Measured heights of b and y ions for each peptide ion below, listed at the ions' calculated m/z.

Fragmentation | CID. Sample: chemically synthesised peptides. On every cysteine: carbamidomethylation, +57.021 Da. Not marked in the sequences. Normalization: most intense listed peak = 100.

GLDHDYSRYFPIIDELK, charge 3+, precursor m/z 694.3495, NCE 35
	212.10 1 = b4++
	252.64 1 = y4++
	260.20 22 = y2
	286.14 1 = b3
	309.18 1 = y5++
	351.15 1 = b6++
	389.24 9 = y3
	394.66 1 = b7++
	414.25 8 = y7++
	423.20 6 = b4
	472.71 12 = b8++
	504.27 6 = y4
	538.23 18 = b5
	554.25 21 = b9++
	569.31 4 = y9++
	617.35 11 = y5
	627.78 39 = b10++
	647.36 5 = y10++
	676.31 42 = b11++
	701.29 3 = b6
	730.43 6 = y6
	732.85 31 = b12++
	772.41 44 = y12++
	788.32 4 = b7
	789.39 20 = b13++
	827.49 63 = y7
	829.92 38 = y13++
	846.90 64 = b14++
	898.45 37 = y14++
	911.43 100 = b15++
	944.42 3 = b8
	955.97 42 = y15++
	967.97 18 = b16++
	974.56 5 = y8
	1012.51 1 = y16++
	1107.49 5 = b9
	1137.62 4 = y9
	1254.55 21 = b10
	1293.72 1 = y10
	1351.61 1 = b11
	1464.69 1 = b12
	1543.82 1 = y12
	1577.77 1 = b13
	1692.80 1 = b14
	1821.84 1 = b15

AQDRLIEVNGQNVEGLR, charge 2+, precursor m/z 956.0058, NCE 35
	288.20 1 = y2
	315.13 1 = b3
	345.22 29 = y3
	463.26 1 = b8++
	471.23 12 = b4
	474.27 4 = y4
	520.28 1 = b9++
	543.29 1 = y10++
	548.79 2 = b10++
	573.34 5 = y5
	584.32 5 = b5
	664.35 1 = y12++
	669.84 10 = b12++
	687.38 7 = y6
	697.40 13 = b6
	719.38 3 = b13++
	798.94 100 = y14++
	812.41 1 = b15++
	815.44 4 = y7
	826.44 53 = b7
	868.95 1 = b16++
	872.46 22 = y8
	920.49 3 = y16++
	925.51 22 = b8
	986.50 26 = y9
	1039.55 12 = b9
	1085.57 61 = y10
	1096.57 7 = b10
	1214.61 36 = y11
	1224.63 10 = b11
	1327.70 20 = y12
	1338.68 10 = b12
	1437.74 8 = b13
	1440.78 21 = y13
	1566.79 36 = b14
	1596.88 1 = y14
	1623.81 3 = b15
	1711.91 1 = y15
	1736.89 10 = b16

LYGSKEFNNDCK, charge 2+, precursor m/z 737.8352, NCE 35
	277.15 11 = b2
	307.14 100 = y2
	334.18 6 = b3
	399.17 1 = y6++
	413.21 1 = b7++
	421.21 7 = b4
	422.17 9 = y3
	463.69 1 = y7++
	470.23 1 = b8++
	527.25 1 = b9++
	527.73 6 = y8++
	536.21 13 = y4
	549.30 11 = b5
	571.25 14 = y9++
	584.77 4 = b10++
	599.76 86 = y10++
	650.26 28 = y5
	664.78 7 = b11++
	678.35 20 = b6
	681.29 72 = y11++
	797.32 60 = y6
	825.41 16 = b7
	926.37 75 = y7
	939.46 9 = b8
	1053.50 11 = b9
	1054.46 26 = y8
	1141.49 9 = y9
	1168.53 98 = b10
	1198.52 51 = y10
	1328.56 12 = b11
	1361.58 1 = y11

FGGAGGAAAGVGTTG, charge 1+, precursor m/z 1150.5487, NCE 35
	335.16 1 = y4
	434.22 1 = y5
	447.20 2 = b6
	491.25 3 = y6
	518.24 4 = b7
	562.28 16 = y7
	589.27 8 = b8
	633.32 7 = y8
	660.31 31 = b9
	704.36 5 = y9
	717.33 17 = b10
	761.38 4 = y10
	816.40 100 = b11
	818.40 10 = y11
	873.42 18 = b12
	889.44 5 = y12
	946.46 20 = y13
	974.47 30 = b13
	1003.48 5 = y14
	1075.52 52 = b14